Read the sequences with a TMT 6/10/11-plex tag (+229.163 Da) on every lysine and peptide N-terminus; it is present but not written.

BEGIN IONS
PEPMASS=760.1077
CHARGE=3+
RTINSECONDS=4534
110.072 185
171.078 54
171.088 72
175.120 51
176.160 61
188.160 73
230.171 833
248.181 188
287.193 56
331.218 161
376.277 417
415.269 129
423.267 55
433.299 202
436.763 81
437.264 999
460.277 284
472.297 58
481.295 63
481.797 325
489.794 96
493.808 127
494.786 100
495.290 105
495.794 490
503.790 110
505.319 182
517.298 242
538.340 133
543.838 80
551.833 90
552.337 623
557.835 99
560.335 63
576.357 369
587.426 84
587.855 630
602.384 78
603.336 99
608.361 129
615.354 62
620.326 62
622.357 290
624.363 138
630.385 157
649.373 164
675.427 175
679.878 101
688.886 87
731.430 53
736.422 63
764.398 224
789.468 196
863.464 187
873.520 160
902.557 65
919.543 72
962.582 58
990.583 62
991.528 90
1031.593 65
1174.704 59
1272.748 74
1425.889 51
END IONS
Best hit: KMSNALAIQVDSEGK
Conf.: 0.99
PTMs: only the fixed ones
Chemical formula: C90[13C]12H175N22[15N]3O30S
Theoretical neutral mass: 2277.2971 Da
Error: +1.8 ppm
Intensity explained: 41%
Cleavages seen: 11 of 14
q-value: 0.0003
Protein match: SNW domain-containing protein 1 (SNW1, Q13573)
Protein positions: 81-95
Peaks accounted for:
- 230.171: cleaved tag
- 376.277: y_1
- 433.299: y_2
- 460.277: b_4(2+)
- 495.794: b_5(2+)
- 552.337: b_6(2+)
- 587.426: b_1
- 587.855: b_7(2+)
- 649.373: y_4
- 764.398: y_5
- 863.464: y_6
- 919.543: b_4
- 962.582: a_5
- 990.583: b_5
- 991.528: y_7
- 1174.704: b_7

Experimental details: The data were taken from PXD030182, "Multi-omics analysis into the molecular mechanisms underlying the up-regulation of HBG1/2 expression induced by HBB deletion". The sample analysed here came from Homo sapiens. The sample: strain: HUDEP2; material: cells; mixed conditions: wild type and HBB knockout. enzyme=trypsin. The measurements used LTQ Orbitrap as the mass spectrometer and HCD for fragmentation.